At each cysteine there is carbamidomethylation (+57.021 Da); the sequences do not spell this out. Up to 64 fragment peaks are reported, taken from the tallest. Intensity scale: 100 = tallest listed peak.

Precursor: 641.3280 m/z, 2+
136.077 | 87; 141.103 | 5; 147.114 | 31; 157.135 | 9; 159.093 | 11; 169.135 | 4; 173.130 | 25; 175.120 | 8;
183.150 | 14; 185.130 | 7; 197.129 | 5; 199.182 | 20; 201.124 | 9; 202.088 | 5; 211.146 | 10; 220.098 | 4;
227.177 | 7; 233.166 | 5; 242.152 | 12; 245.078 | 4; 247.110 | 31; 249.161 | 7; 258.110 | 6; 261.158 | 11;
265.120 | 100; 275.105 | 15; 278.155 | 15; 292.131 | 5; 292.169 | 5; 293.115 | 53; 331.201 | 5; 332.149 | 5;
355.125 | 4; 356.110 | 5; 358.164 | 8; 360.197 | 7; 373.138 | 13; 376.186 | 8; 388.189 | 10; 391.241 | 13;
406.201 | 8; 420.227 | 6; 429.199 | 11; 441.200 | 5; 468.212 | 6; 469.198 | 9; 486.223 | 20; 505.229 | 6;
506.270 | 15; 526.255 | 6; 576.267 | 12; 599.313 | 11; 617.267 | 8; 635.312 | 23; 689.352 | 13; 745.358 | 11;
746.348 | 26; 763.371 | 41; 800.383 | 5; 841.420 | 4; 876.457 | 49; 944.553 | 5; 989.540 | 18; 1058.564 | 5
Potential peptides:
* EYIIQEDLMK: confident
PTMs: none
Chemical formula: C57H92N12O19S
Calculated monoisotopic mass: 1280.6322 Da
Precursor error: +7.2 ppm
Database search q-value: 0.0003
Protein match: 26S proteasome regulatory ATPase subunit 10B (733024, Q1HPL0)
Location: 367-376
Organism: Bombyx mori
Measured neutral mass: 1280.641 Da
Residues whose order the peaks leave open: E1-Y2
Peak annotations: a2 (265.120); imm(Y) (136.077); b2 (293.115); y7 (876.457); y6 (763.371); y1 (147.114); y6-17 (746.348); y5 (635.312); int. II-28 (199.182); int. IQED (486.223); y8 (989.540); b2-18 (275.105); y2 (278.155); y4 (506.270); int. QED (373.138); y3 (391.241); int. IQ (242.152); y6-18 (745.358); b3-18 (388.189); int. EDL (358.164); b3 (406.201); int. II (227.177); int. QE (258.110); int. QED-18 (355.125); int. ED (245.078)
Probably co-isolated: SIYKPILEYQLAEDGGK, charge 3, m/z 642.01; its peaks: b2 (201.124); y3 (261.158); y4 (376.186); y5 (505.229); y6 (576.267); y7 (689.352); b8 (944.553)

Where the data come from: Organism: Bombyx mori. Recorded for this sample: material: whole animal; time: egg, freshly laid (white); stage: egg. Proteins were proteolysed with trypsin. MS/MS on Orbitrap Exploris 480, fragmentation by HCD.